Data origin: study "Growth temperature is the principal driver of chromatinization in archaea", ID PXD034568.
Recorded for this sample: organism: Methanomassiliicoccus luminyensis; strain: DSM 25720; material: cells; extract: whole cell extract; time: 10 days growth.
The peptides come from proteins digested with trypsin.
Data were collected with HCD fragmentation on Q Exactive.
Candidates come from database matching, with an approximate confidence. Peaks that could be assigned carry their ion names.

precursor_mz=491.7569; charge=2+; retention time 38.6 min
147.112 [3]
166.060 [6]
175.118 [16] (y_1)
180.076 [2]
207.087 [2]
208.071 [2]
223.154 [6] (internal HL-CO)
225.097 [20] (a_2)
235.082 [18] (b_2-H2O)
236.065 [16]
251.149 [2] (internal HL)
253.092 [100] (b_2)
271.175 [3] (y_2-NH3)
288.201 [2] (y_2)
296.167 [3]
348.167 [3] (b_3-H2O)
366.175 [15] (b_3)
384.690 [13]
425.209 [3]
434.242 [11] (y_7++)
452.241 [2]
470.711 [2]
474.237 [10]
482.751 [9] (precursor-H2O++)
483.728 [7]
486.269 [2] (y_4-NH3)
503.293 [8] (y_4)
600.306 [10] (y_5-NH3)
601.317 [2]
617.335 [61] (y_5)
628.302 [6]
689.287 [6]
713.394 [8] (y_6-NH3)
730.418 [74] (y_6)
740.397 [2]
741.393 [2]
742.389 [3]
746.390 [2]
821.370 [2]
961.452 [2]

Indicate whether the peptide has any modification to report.
Modifications to report: none.

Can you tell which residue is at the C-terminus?
Arginine, symbol R.

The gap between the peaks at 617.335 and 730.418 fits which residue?
Gap 113.083: leucine or isoleucine (L/I), residue mass 113.084.

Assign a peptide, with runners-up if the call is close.
DHLNNTIR [confident, 99%]

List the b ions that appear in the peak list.
b2 and b3.

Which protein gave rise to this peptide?
Glutamate--tRNA ligase (gltX, R9TA89, Methanomassiliicoccus intestinalis), residues 300 to 307; the same sequence is also encoded elsewhere (other genes: 1).

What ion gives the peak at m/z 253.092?
The peak at m/z 253.092 belongs to b_2, i.e. the first 2 residues (DH), charge 1+.